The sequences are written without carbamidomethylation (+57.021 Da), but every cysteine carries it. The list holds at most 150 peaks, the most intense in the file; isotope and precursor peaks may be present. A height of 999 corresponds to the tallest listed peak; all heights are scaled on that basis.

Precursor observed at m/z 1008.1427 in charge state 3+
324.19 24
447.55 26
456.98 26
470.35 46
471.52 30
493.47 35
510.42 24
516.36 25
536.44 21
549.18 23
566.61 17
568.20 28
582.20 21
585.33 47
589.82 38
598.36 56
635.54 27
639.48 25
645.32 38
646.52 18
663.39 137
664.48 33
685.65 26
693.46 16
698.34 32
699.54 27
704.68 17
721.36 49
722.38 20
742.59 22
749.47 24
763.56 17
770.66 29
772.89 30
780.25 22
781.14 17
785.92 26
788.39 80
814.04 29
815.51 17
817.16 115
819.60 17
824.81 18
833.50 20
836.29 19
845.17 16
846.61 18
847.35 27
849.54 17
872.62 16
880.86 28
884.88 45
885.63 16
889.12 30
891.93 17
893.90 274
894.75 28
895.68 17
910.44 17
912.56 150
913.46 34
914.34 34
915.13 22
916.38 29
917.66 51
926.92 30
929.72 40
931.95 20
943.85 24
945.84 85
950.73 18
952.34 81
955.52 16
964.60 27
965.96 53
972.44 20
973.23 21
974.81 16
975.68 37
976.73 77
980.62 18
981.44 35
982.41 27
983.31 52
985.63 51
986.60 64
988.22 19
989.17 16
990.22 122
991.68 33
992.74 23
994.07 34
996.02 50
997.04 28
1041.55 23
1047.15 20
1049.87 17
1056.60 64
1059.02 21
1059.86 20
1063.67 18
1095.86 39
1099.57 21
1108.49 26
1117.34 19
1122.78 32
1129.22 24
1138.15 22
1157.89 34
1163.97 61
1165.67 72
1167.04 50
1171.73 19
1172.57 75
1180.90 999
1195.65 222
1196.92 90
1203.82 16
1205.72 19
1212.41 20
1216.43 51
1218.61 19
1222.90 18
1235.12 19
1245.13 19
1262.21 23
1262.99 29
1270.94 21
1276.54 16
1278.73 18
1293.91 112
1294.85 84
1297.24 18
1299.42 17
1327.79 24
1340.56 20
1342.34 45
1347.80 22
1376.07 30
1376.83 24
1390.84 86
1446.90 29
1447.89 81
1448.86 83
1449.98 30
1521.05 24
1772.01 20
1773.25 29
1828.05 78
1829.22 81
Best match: GLP(ox)GPPGAP(ox)GPQGFQGPPGEPGEPGGSGPMGPR, outside chance; GLPGPP(ox)GAP(ox)GPQGFQGPPGEPGEPGGSGPMGPR, outside chance
The site of the modification is ambiguous.
Measured neutral mass: 3021.406 Da
Assigned peaks, taking the likeliest candidate: 663.39: b8, 664.48: b8+i, 817.16: y18^2, 833.50: b10, 912.56: y10, 913.46: y10+i, 945.84: y20-H2O^2, 1180.90: y25^2, 1195.65: y13, 1216.43: y26^2, 1390.84: b15, 1447.89: b16, 1448.86: b16+i, 1828.05: b20, 1829.22: b20+i

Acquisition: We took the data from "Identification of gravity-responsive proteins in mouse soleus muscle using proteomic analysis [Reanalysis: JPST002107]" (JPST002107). Organism: Mus musculus. Sample details: strain: C57BL/6J; material: soleus muscle; treatment: hypergravity. Cleaved with trypsin. Instrument used: LTQ Orbitrap Elite. Fragment tolerance: 0.5 m/z.